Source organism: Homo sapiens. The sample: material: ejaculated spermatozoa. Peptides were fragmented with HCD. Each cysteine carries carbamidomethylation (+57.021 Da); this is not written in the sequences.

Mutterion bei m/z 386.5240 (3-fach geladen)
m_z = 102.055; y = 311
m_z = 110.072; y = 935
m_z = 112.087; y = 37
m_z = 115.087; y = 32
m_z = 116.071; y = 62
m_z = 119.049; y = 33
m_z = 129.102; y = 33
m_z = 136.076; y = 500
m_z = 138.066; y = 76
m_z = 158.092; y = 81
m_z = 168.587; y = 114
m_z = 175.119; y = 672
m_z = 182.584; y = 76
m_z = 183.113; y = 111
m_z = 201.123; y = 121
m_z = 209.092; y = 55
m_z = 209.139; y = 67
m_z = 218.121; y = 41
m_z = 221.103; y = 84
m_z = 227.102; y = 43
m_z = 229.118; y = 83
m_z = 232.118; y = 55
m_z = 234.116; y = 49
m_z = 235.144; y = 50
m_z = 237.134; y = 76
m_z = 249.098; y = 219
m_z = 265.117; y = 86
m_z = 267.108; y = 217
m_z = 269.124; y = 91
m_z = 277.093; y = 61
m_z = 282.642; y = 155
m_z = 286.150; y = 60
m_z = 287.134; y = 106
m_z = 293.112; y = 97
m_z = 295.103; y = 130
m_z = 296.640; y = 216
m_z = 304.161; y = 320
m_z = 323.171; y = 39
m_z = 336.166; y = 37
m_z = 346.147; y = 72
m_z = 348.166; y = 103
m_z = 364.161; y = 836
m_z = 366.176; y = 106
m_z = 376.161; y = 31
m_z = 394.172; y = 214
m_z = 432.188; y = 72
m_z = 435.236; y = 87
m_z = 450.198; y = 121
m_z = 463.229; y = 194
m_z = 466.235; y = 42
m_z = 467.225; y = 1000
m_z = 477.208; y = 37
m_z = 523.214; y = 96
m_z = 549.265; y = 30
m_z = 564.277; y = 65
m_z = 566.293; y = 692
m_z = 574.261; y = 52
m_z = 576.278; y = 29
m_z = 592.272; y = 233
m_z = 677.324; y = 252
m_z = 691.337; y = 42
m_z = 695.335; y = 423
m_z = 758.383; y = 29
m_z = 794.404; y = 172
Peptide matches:
- PEHVEVYER, probability 99%
Mods: none
Molecular formula: C51H76N14O17
Calculated mass: 1156.5513 Da
Intensity explained: 85%
Organism: Homo sapiens
Precursor neutral mass: 1156.550 Da
Residues whose order the peaks leave open: P1-E2
Interpreted peaks: [(102.06, "imm E"), (110.07, "imm H"), (112.09, "imm R-NH3"), (136.08, "imm Y"), (158.09, "y_1-NH3"), (175.12, "y_1"), (182.58, "b_3(2+)"), (201.12, "int. VE-CO"), (209.09, "b_2-H2O"), (209.14, "int. HV-CO"), (227.10, "b_2"), (229.12, "int. VE"), (232.12, "b_4(2+)"), (234.12, "y_3(2+)"), (237.13, "int. HV"), (249.10, "int. EH-H2O"), (265.12, "int. YE-CO"), (267.11, "int. EH"), (286.15, "y_2-H2O"), (287.13, "y_2-NH3"), (293.11, "int. YE"), (296.64, "b_5(2+)"), (304.16, "y_2"), (336.17, "a_3"), (346.15, "b_3-H2O"), (348.17, "int. EHV-H2O"), (364.16, "b_3"), (366.18, "int. EHV"), (435.24, "a_4"), (450.20, "y_3-NH3"), (463.23, "b_4"), (466.24, "y_7(2+)"), (467.23, "y_3"), (549.27, "y_4-NH3"), (564.28, "a_5"), (566.29, "y_4"), (574.26, "b_5-H2O"), (592.27, "b_5"), (677.32, "y_5-H2O"), (691.34, "b_6"), (695.34, "y_5"), (794.40, "y_6")]